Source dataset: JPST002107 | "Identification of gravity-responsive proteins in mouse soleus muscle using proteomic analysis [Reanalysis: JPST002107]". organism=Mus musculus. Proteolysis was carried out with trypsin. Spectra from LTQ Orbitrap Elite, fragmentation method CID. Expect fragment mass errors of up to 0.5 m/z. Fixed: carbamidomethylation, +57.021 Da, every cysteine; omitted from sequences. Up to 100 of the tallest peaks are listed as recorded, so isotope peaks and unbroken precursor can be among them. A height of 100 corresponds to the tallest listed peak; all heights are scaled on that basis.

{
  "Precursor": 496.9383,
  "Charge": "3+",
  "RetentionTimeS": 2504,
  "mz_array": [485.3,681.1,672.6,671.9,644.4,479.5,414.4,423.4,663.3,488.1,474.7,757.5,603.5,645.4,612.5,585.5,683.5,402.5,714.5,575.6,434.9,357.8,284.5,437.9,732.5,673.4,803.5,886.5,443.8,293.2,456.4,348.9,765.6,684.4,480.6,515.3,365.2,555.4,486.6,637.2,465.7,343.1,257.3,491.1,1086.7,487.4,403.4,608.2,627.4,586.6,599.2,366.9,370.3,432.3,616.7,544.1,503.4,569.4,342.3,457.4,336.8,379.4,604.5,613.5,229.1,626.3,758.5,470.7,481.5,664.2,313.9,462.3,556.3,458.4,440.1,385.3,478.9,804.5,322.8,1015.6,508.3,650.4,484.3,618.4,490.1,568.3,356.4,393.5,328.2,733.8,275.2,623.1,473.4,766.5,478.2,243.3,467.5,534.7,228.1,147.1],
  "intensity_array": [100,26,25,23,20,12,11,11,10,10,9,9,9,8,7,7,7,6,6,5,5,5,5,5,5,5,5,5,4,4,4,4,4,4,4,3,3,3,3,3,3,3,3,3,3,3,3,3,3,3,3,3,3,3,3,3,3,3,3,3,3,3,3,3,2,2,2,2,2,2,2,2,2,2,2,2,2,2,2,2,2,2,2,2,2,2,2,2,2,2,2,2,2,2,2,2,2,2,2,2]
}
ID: QSEEEVKGSLRVK
Estimated probability: 0.99
Mods: none
Precursor error: -0.9 ppm
Intensity explained: 17%
Backbone bonds with an ion: 6 of 12
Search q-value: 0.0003
Protein: Chromodomain-helicase-DNA-binding protein 9 (Chd9, Q8BYH8)
Location: 652-664
Taxon: Mus musculus
Stretches of unproven order: S2-E4, V6-S9, R11-V12
Peak assignments:
ion	m/z
y12 2+	681.1
b12 2+	671.9
b12-H2O 2+	663.3
b9 2+	488.1
b4	474.7
b5	603.5
y3	402.5
b5 isotope	604.5